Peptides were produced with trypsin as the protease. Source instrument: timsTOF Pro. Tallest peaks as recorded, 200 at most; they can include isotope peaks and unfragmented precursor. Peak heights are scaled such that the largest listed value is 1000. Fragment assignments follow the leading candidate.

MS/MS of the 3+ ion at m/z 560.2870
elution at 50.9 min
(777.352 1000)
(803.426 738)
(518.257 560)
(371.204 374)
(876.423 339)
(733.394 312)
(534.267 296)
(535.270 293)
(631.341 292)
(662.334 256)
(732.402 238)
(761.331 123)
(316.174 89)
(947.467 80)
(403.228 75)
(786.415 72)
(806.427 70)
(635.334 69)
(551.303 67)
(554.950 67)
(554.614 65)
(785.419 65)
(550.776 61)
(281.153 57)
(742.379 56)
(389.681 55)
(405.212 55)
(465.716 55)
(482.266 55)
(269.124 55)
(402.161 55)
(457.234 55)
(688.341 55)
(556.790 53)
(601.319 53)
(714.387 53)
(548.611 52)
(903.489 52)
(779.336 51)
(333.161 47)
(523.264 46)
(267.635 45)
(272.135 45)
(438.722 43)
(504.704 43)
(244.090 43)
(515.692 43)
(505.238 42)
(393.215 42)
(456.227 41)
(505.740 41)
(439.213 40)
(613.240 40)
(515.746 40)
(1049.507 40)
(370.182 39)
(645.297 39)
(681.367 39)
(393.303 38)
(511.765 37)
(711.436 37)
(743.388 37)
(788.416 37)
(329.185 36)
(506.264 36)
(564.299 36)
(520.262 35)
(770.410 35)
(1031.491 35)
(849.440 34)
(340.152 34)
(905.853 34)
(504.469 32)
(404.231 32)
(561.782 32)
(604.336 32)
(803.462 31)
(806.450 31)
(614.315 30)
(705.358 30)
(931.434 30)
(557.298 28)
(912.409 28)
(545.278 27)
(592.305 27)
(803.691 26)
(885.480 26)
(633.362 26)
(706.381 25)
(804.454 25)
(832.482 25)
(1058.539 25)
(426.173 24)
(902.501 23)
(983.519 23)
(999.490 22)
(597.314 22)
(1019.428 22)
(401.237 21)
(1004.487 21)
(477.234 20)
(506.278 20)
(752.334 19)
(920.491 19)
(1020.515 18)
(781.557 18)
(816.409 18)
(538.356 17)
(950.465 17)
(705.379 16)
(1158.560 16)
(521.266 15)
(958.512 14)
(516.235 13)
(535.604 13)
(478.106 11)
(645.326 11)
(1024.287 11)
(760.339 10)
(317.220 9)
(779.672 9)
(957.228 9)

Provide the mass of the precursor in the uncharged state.
1677.839 Da, which is the difference m/z − 1.00728 multiplied by 3.

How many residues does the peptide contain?
Number of residues: 14.

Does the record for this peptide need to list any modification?
Nope.

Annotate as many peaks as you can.
y3 +VER = 403.228, y4 +D = 518.257, y5 +I = 631.341, y5 2+ = 316.174, y7 +AT = 803.426, y8 +V = 902.501, b2 +RD = 272.135, b3 +V = 371.204, b4 +Y = 534.267, b4 2+ = 267.635, b5 +Q = 662.334, b6 +D = 777.352, b7 +V = 876.423, b8 +A = 947.467, b12 2+ = 688.341, y5-NH3 = 614.315, y6-H2O = 714.387, y7-H2O = 785.419, y7-H2O 2+ = 393.215, y8-NH3 = 885.480, b5-NH3 = 645.297, b8-NH3 2+ = 465.716, b9-NH3 = 1031.491, b9-H2O 2+ = 515.746, b9-NH3 2+ = 516.235, prec-NH3 3+ = 554.614, y3 13C = 404.231, prec-NH3 3+ 13C = 554.950

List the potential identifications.
RDVYQDVATIDVER [99%]